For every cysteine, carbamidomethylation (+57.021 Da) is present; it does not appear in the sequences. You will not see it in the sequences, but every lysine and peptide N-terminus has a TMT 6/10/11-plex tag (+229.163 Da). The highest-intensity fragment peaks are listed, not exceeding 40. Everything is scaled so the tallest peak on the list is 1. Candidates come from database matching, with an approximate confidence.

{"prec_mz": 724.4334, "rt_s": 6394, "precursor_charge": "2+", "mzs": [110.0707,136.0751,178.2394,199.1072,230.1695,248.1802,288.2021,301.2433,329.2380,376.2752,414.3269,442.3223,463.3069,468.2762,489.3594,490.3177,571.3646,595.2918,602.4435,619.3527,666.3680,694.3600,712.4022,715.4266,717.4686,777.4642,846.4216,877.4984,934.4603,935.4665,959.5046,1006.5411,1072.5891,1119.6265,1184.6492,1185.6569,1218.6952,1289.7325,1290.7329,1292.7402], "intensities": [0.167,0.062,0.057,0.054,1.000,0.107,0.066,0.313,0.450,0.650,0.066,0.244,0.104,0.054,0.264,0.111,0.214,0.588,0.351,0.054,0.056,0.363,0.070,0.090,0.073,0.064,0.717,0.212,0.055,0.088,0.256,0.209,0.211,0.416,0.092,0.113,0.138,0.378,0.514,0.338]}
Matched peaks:
- cleaved tag, 230.1695
- b5, 846.4216
- y1, 376.2752
- b1, 329.2380
- y7, 1119.6265
- y3, 602.4435
- a1, 301.2433
- y2, 489.3594
- b6, 959.5046
- b2, 442.3223
- b3, 571.3646
- y5, 877.4984
- b7, 1072.5891
- y6, 1006.5411
- prec-H2O^2, 715.4266
- y4, 717.4686
- a2, 414.3269
Match: VLECDIIK (almost certain, 99%)
Mods: only the fixed ones
Calculated monoisotopic mass: 1446.8522 Da
Intensity explained: 61%
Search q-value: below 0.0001
Precursor neutral mass: 1446.852 Da
Stretches of unproven order: none

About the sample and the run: Taxonomy: Felis catus. Protein cleavage by trypsin. Spectrometer: Orbitrap Fusion Lumos.